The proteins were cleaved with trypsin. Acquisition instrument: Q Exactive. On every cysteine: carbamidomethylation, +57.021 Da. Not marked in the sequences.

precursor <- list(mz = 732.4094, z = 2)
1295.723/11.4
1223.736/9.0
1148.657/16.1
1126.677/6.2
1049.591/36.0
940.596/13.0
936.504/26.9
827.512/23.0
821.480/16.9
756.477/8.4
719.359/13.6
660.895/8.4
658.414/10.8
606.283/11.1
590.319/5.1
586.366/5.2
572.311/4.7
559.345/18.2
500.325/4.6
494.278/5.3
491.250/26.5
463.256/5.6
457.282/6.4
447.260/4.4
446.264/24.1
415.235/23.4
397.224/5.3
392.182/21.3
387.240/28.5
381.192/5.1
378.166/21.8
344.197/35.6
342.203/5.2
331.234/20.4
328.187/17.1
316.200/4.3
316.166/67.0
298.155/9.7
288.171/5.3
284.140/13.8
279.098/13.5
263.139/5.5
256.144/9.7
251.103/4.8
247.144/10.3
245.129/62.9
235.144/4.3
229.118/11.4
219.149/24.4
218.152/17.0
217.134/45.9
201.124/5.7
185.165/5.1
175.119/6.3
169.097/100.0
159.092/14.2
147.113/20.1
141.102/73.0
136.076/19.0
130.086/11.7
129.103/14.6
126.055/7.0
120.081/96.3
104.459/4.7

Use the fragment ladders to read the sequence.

The neutral mass is 1462.804 Da for the 2+ precursor at m/z 732.4094.

Beginning at water plus a proton (19.018), read the y ions from the C-terminus:
y1 147.113: +128.095 = K
y2 218.152: +71.039 = A
y3 331.234: +113.082 = L/I
y4 446.264: +115.030 = D
y5 559.345: +113.081 = L/I
y6 658.414: +99.069 = V
y7 821.480: +163.066 = Y
y8 936.504: +115.024 = D
y9 1049.591: +113.087 = L/I
y10 1148.657: +99.066 = V
y11 1295.723: +147.066 = F
What remains between the final y ion and the whole peptide (MH+)? 168.09 = a gap consistent with A + P

b ions read from the N-terminal end; the starting point is a proton (1.007):
b2 169.097: +168.090 = a gap consistent with A + P
b3 316.166: +147.069 = F
b4 415.235: +99.069 = V

These steps get as far as <168.090>FVLDYVLDLAK, leaving the gaps open. Mass does not tell L from I, so L stands for either.

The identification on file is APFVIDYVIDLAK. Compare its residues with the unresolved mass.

The gap of 168.090 is AP, calculated 168.090.
Total: 1462.807 Da calculated, 1462.804 Da from the precursor.

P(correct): 99%
Annotated peaks: y1 at 147.113 | y2 at 218.152 | y3 at 331.234 | y4 at 446.264 | y5 at 559.345 | y6 at 658.414 | y7 at 821.480 | y8 at 936.504 | y9 at 1049.591 | y10 at 1148.657 | y11 at 1295.723 | b2 at 169.097 | b3 at 316.166 | b4 at 415.235 | y1-18 at 129.103 | y1-17 at 130.086 | y2-17 at 201.124 | b3-18 at 298.155 | b4-18 at 397.224 | a2 at 141.102 | a3 at 288.171 | a4 at 387.240 | internal-PF-28 at 217.134 | internal-FV-28 at 219.149 | internal-ID at 229.118 | internal-YV-28 at 235.144 | internal-PF at 245.129 | internal-FV at 247.144 | internal-DY-28 at 251.103 | internal-YV at 263.139 | internal-DY at 279.098 | internal-VID at 328.187 | internal-IDL at 342.203 | internal-PFV at 344.197 | internal-DYV at 378.166 | internal-IDY at 392.182 | internal-PFVI at 457.282 | internal-VIDY at 491.250 | internal-PFVID at 572.311 | immonium F at 120.081 | immonium Y at 136.076